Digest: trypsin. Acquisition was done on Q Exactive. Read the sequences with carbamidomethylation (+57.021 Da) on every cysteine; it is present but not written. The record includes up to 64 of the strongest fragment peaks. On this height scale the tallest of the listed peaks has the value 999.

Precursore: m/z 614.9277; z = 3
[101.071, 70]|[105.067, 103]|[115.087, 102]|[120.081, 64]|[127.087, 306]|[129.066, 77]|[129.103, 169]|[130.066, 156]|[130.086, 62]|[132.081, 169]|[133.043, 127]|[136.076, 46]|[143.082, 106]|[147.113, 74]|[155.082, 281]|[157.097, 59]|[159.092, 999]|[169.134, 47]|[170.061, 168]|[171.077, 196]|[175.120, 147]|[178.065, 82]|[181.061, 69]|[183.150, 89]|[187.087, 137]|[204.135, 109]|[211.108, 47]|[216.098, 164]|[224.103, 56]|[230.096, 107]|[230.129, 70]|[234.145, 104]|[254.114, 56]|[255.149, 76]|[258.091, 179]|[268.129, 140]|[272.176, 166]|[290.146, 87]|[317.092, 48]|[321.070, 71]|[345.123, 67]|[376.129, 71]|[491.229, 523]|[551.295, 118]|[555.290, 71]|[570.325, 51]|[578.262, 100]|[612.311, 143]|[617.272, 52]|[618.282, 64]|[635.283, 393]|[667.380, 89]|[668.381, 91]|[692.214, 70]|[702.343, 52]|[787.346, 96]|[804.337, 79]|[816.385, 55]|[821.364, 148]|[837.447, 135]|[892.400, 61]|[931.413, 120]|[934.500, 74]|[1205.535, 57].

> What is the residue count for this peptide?
The peptide is 17 residues long.

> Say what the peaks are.
147.113: y1 +K
234.145: y2 +S
491.229: y4 +PC
578.262: y5 +S
635.283: y6 +G
821.364: y7 +W
892.400: y8 +A
216.098: b2 +SQ
376.129: b3 +C
129.103: y1-H2O
130.086: y1-NH3
617.272: y6-H2O
804.337: y7-NH3
692.214: b6-H2O
345.123: internal SPC
101.071: imm Q
133.043: imm C(cam)
159.092: imm W

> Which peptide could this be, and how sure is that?
SQCCSSLGAAWGSPCSK [0.99]